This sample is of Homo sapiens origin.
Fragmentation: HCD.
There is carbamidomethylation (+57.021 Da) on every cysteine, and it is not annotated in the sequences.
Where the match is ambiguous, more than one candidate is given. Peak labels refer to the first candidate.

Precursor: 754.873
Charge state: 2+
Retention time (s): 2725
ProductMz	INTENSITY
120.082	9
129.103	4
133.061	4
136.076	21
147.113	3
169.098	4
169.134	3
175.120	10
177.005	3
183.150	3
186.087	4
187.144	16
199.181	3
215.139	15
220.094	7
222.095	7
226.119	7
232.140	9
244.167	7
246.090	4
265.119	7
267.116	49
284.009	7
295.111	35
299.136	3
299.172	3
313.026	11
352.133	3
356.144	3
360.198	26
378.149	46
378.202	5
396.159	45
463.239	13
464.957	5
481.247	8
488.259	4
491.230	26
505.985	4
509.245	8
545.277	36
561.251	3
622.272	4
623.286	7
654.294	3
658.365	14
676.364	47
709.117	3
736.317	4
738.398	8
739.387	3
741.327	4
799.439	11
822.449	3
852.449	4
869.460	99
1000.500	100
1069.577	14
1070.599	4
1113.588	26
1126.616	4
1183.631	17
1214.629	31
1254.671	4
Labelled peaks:
136.076	imm(Y)
175.120	y(1)
186.087	int. GQ
187.144	int. TI-CO
215.139	int. TI
232.140	y(2)
246.090	int. MN
265.119	int. YT
267.116	a(2)
295.111	b(2)
299.172	int. IGQ
360.198	y(4)
378.149	b(3)-H2O
378.202	int. YTI
396.159	b(3)
481.247	a(4)
488.259	y(5)
491.230	b(4)-H2O
509.245	b(4)
545.277	y(6)
622.272	b(5)-H2O
658.365	y(7)
736.317	b(6)-H2O
738.398	y(8)-NH3
869.460	y(9)
1000.500	y(10)
1113.588	y(11)
1214.629	y(12)
Sequence: MYTIMNPIGQGAGR (99%)
Chemical formula: C64H105N19O19S2 | Monoisotopic mass: 1507.7276 Da | Share of listed intensity explained: 73% | Cleavages seen: 10 of 13 | Protein's organism: Homo sapiens | Measured neutral mass: 1507.731 Da